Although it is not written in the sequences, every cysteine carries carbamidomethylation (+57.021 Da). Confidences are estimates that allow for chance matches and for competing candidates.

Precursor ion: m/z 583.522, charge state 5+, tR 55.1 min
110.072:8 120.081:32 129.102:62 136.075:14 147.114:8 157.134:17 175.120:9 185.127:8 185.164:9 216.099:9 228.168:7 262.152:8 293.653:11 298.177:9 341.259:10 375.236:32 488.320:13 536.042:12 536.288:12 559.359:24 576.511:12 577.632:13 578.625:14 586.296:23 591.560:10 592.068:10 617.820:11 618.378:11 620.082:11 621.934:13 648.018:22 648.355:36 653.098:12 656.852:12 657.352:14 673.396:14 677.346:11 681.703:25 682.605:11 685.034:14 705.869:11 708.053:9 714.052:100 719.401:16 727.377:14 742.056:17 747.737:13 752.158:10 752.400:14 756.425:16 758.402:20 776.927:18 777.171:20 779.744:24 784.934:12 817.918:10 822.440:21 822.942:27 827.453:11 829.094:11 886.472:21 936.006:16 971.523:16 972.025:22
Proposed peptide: VKIAFNTPTAVQKEEARQDVEALLSR [0.99]
Share of listed intensity explained: 44% | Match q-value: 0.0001 | Protein: Integral membrane protein 2A (ITM2A, O43736) | Position in protein: 2-27 | Neutral mass: 2912.574 Da | Order taken from the database: V1-K2, A4-F5, E14-A22
Ion assignments: 120.081 immonium F | 175.120 y1 | 228.168 b2 | 262.152 y2 | 341.259 b3 | 375.236 y3 | 488.320 y4 | 559.359 b5 | 648.018 y17 3+ | 648.355 y17 3+ M+1 | 681.703 y18 3+ | 714.052 y19 3+ | 747.737 y20 3+ | 758.402 y13 2+ | 822.440 y14 2+ | 822.942 y14 2+ M+1 | 886.472 y15 2+ | 936.006 y16 2+ | 971.523 y17 2+ | 972.025 y17 2+ M+1

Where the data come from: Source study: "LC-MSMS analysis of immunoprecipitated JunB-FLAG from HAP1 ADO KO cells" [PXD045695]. The sample was sourced from Homo sapiens. The digest was prepared with trypsin. Fragmentation was carried out by HCD, with Orbitrap Eclipse as the instrument.